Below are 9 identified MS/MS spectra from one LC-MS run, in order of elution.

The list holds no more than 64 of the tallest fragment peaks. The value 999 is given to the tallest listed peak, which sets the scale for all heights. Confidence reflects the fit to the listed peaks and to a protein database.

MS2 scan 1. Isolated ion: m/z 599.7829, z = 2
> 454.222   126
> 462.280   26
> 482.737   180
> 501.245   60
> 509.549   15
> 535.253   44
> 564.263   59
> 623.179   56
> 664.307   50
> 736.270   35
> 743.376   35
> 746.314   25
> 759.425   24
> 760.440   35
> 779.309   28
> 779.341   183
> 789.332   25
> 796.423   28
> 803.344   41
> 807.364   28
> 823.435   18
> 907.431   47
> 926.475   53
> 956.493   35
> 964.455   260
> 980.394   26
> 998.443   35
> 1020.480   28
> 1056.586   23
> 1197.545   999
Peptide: AYGKDYYYR
Match probability: 0.99
Next best: n/a
Chemical formula: C57H75N13O16; Calculated mass: 1197.5455 Da; Mass error: +4.8 ppm; From protein: Mitochondrial NADH:ubiquinone oxidoreductase 19 kDa subunit (CHLRE_09g416150v5, Q6QAY3); Residues: 129-137; Species: Chlamydomonas reinhardtii; Precursor neutral mass: 1197.551 Da
Peak assignments: 501.245 -> y3, 664.307 -> y4, 779.341 -> y5, 907.431 -> y6, 454.222 -> y6 2+, 964.455 -> y7, 482.737 -> y7 2+, 564.263 -> y8 2+, 535.253 -> b5

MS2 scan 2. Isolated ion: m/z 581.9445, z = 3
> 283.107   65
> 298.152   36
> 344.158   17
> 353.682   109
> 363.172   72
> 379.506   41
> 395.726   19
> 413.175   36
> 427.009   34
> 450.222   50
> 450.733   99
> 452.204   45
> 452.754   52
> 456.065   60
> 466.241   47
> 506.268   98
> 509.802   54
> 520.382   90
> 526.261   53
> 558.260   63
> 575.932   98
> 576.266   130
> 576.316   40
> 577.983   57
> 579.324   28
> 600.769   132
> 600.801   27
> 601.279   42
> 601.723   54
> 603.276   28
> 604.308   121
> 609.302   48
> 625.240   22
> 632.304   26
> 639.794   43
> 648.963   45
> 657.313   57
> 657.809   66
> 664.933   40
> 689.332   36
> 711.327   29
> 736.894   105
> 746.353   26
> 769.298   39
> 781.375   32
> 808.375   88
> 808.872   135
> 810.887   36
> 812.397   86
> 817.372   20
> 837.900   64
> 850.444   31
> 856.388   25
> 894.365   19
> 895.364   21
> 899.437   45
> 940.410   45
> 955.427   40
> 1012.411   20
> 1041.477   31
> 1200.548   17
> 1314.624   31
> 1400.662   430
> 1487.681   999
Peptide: AGGASSLDWSAHSDGLGR
Match probability: 0.90
Next best: n/a
Chemical formula: C72H110N24O27; Calculated mass: 1742.7972 Da; Mass error: +8.3 ppm; From protein: Flagellar associated protein (CHLRE_14g614850v5, A0A2K3CXH6); Residues: 507-524; Species: Chlamydomonas reinhardtii; Precursor neutral mass: 1742.812 Da
Peak assignments: 604.308 -> y6, 812.397 -> y8, 899.437 -> y9, 450.222 -> y9 2+, 1200.548 -> y11, 600.769 -> y11 2+, 657.313 -> y12 2+, 1400.662 -> y13, 1487.681 -> y14, 808.375 -> y16 2+, 558.260 -> y17 3+, 344.158 -> b5, 413.175 -> b6-H2O, 526.261 -> b7-H2O, 575.932 -> prec-H2O 3+, 576.266 -> prec-NH3 3+, 657.809 -> y12 2+ M+1, 808.872 -> y16 2+ M+1

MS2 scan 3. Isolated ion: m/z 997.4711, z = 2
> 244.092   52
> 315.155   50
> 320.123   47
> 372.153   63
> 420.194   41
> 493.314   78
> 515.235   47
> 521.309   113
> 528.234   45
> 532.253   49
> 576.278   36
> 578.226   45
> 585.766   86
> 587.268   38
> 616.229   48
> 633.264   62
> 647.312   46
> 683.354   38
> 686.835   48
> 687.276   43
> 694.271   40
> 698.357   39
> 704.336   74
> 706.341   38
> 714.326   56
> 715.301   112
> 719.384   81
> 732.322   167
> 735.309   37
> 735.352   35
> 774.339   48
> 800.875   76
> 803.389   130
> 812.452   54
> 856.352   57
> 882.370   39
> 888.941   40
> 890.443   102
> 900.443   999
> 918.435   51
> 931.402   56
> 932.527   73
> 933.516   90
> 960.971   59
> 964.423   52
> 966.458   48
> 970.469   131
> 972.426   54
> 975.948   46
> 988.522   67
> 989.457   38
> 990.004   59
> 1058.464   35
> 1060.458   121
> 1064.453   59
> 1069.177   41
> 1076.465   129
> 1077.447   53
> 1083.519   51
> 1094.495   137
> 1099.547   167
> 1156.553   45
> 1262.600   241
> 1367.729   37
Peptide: GFDAGANVYQAPPSSLDER
Match probability: 0.90
Next best: n/a
Chemical formula: C86H128N24O31; Calculated mass: 1992.9177 Da; Mass error: +5.0 ppm; From protein: Aconitate hydratase, mitochondrial (CHLRE_01g042750v5, A0A2K3E7I5); Residues: 577-595; Species: Chlamydomonas reinhardtii; Precursor neutral mass: 1992.928 Da
Peak assignments: 706.341 -> y6, 803.389 -> y7, 900.443 -> y8, 1099.547 -> y10, 1262.600 -> y11, 320.123 -> b3, 633.264 -> b7, 732.322 -> b8, 1094.495 -> b11, 616.229 -> b7-NH3, 714.326 -> b8-H2O, 715.301 -> b8-NH3, 1076.465 -> b11-H2O, 1077.447 -> b11-NH3, 704.336 -> a8, 244.092 -> DAG internal

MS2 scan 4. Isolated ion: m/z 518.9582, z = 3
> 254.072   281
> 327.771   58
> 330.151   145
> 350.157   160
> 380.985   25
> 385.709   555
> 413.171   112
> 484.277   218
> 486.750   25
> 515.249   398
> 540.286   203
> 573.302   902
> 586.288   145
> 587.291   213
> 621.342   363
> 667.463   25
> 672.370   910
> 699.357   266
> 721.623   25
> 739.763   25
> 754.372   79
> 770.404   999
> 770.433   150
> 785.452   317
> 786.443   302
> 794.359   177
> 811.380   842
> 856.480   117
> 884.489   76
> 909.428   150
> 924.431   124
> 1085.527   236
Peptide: KEAADALALVTAEPR
Match probability: 0.90
Next best: n/a
Chemical formula: C67H115N19O23; Calculated mass: 1553.8413 Da; Mass error: +7.4 ppm; From protein: Flagellar radial spoke protein 2 (RSP2, Q6UBQ3); Residues: 90-104; Species: Chlamydomonas reinhardtii; Precursor neutral mass: 1553.853 Da
Peak assignments: 573.302 -> y5, 672.370 -> y6, 785.452 -> y7, 856.480 -> y8, 515.249 -> b5, 586.288 -> b6, 699.357 -> b7, 770.404 -> b8, 385.709 -> b8 2+

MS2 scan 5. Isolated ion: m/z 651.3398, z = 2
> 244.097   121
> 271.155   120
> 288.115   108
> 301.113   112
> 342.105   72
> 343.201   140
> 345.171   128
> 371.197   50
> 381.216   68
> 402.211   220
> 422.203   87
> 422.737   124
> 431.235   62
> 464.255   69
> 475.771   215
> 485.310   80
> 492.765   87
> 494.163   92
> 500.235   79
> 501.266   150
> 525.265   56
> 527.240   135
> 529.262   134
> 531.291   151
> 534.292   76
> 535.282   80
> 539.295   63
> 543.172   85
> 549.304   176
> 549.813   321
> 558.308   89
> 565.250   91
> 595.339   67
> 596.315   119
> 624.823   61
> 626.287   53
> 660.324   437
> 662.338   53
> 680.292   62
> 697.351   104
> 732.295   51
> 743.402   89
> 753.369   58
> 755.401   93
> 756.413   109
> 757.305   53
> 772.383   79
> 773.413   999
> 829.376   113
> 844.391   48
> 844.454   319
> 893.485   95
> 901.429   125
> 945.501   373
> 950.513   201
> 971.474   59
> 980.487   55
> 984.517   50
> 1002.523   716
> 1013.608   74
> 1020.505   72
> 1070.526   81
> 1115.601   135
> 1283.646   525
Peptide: GELGTALEEAVGR
Match probability: 0.99
Next best: n/a
Chemical formula: C54H92N16O21; Calculated mass: 1300.6623 Da; Mass error: +2.1 ppm; From protein: Uncharacterized protein (CHLRE_18g749797v5, A0A2K3CNK3); Residues: 1339-1351; Species: Chlamydomonas reinhardtii; Precursor neutral mass: 1300.665 Da
Peak assignments: 531.291 -> y5, 660.324 -> y6, 773.413 -> y7, 844.454 -> y8, 422.737 -> y8 2+, 945.501 -> y9, 1002.523 -> y10, 1115.601 -> y11, 558.308 -> y11 2+, 529.262 -> b6, 971.474 -> b10, 1070.526 -> b11, 755.401 -> y7-H2O, 464.255 -> y9-H2O 2+, 984.517 -> y10-H2O, 492.765 -> y10-H2O 2+, 549.304 -> y11-H2O 2+, 753.369 -> b8-H2O, 501.266 -> a6, 343.201 -> LGTA internal

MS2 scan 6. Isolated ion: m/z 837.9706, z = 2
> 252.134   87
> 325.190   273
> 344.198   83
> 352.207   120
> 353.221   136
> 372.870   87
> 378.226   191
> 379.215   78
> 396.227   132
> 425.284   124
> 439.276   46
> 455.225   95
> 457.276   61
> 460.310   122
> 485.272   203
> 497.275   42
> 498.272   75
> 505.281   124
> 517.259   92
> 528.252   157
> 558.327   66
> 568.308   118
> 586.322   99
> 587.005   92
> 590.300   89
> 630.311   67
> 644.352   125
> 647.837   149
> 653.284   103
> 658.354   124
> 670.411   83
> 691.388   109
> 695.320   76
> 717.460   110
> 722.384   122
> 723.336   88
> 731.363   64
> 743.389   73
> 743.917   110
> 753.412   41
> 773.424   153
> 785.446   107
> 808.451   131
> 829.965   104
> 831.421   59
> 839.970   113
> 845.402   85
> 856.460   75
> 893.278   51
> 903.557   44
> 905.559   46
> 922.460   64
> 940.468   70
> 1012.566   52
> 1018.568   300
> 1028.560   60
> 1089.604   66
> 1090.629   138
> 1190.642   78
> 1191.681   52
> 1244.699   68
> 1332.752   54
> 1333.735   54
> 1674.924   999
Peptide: LGATAATADSVKELLSK
Match probability: 0.90
Next best: n/a
Chemical formula: C72H127N19O26; Calculated mass: 1673.9200 Da; Mass error: +4.0 ppm; From protein: Uncharacterized protein (CHLRE_13g581600v5, A8HTX7); Residues: 140-156; Species: Chlamydomonas reinhardtii; Precursor neutral mass: 1673.927 Da
Peak assignments: 460.310 -> y4, 717.460 -> y6, 903.557 -> y8, 1018.568 -> y9, 1089.604 -> y10, 1190.642 -> y11, 1332.752 -> y13, 485.272 -> b6, 586.322 -> b7, 658.354 -> y13-NH3 2+, 743.917 -> y15-H2O 2+, 325.190 -> b4-H2O, 396.227 -> b5-H2O, 568.308 -> b7-H2O, 940.468 -> b11-H2O, 457.276 -> a6, 558.327 -> a7, 1674.924 -> prec

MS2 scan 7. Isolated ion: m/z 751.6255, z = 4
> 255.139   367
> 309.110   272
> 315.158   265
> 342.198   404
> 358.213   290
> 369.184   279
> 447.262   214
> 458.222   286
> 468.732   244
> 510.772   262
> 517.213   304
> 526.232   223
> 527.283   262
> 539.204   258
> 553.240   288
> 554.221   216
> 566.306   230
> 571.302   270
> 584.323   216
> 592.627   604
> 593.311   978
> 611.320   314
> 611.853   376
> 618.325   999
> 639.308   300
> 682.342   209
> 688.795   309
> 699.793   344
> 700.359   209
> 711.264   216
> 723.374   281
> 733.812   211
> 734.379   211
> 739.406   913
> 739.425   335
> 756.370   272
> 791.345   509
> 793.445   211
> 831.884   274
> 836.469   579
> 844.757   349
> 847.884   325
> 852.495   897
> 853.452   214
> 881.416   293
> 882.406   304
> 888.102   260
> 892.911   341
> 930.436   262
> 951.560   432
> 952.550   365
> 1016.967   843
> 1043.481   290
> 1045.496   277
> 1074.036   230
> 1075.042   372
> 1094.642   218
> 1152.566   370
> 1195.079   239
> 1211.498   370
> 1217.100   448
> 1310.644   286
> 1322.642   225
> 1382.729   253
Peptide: IGTAEVESALTEHPDC[Carbamidomethyl]AEAAVIGVDHALK
Match probability: 0.90
Next best: n/a
Chemical formula: C128H207N35O46S; Calculated mass: 3002.4655 Da; Mass error: +2.5 ppm; From protein: Acetyl-coenzyme A synthetase (CHLRE_07g353450v5, A8JFR9); Residues: 547-575; Species: Chlamydomonas reinhardtii; Precursor neutral mass: 3002.473 Da
Peak assignments: 739.406 -> y7, 852.495 -> y8, 951.560 -> y9, 611.853 -> y12 2+, 1152.566 -> y22 2+, 1217.100 -> y23 2+, 844.757 -> y24 3+, 571.302 -> b6, 700.359 -> b7, 1322.642 -> y25-NH3 2+, 682.342 -> b7-H2O, 882.406 -> b17-H2O 2+

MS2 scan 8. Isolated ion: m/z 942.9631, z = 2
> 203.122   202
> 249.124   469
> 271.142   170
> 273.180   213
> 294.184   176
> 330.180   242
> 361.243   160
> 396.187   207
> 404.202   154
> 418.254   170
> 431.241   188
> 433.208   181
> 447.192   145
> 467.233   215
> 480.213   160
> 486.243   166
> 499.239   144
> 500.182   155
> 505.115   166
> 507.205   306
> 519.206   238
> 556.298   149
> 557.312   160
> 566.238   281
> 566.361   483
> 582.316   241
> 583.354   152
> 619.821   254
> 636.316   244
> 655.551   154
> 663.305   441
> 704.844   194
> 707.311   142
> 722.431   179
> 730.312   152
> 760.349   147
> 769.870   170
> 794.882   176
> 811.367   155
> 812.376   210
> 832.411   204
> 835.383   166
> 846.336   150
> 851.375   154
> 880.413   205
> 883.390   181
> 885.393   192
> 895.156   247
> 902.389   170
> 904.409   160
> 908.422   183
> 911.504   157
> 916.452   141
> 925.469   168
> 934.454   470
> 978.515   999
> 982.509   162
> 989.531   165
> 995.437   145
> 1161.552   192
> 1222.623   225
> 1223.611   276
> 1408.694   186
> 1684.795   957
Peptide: VTFEEGPFPC[Carbamidomethyl]NFVLTK
Match probability: 0.90
Next best: n/a
Chemical formula: C88H129N19O25S; Calculated mass: 1883.9128 Da; Mass error: -0.6 ppm; Precursor neutral mass: 1883.912 Da
Peak assignments: 361.243 -> y3, 978.515 -> y8, 1222.623 -> y10, 1408.694 -> y12, 704.844 -> y12 2+, 1684.795 -> y14, 663.305 -> b6, 760.349 -> b7, 330.180 -> b3-H2O, 934.454 -> prec-NH3 2+, 507.205 -> TFEE internal

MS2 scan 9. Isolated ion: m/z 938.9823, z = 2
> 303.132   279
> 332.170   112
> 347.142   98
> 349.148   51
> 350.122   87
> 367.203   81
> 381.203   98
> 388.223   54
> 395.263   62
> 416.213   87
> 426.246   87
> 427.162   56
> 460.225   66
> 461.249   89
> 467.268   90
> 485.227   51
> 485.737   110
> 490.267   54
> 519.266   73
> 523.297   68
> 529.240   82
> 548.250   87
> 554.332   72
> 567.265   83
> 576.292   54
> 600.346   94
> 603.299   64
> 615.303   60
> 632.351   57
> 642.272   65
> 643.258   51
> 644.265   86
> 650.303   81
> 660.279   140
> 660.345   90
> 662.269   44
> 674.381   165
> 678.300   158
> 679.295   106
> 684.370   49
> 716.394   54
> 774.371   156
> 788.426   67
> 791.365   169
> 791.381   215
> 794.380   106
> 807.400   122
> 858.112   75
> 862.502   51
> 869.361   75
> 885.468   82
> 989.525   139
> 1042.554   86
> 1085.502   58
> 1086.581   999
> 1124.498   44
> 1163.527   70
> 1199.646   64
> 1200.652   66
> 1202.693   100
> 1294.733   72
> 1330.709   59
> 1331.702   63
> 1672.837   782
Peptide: SQSLMMLPSDLALLSDR
Match probability: 0.99
Next best: n/a
Chemical formula: C79H137N21O27S2; Calculated mass: 1875.9434 Da; Mass error: +3.5 ppm; From protein: Cytochrome c peroxidase, mitochondrial (CHLRE_09g401886v5, A0A2K3DF40); Residues: 317-333; Species: Chlamydomonas reinhardtii; Precursor neutral mass: 1875.950 Da
Peak assignments: 490.267 -> y4, 674.381 -> y6, 989.525 -> y9, 1086.581 -> y10, 1199.646 -> y11, 600.346 -> y11 2+, 1330.709 -> y12, 303.132 -> b3, 416.213 -> b4, 678.300 -> b6, 791.381 -> b7, 885.468 -> y8-NH3, 529.240 -> b5-H2O, 660.279 -> b6-H2O, 388.223 -> a4, 650.303 -> a6, 460.225 -> QSLM internal, 1200.652 -> y11 M+1, 1331.702 -> y12 M+1

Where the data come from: enzyme=trypsin. The spectra were recorded on Q Exactive.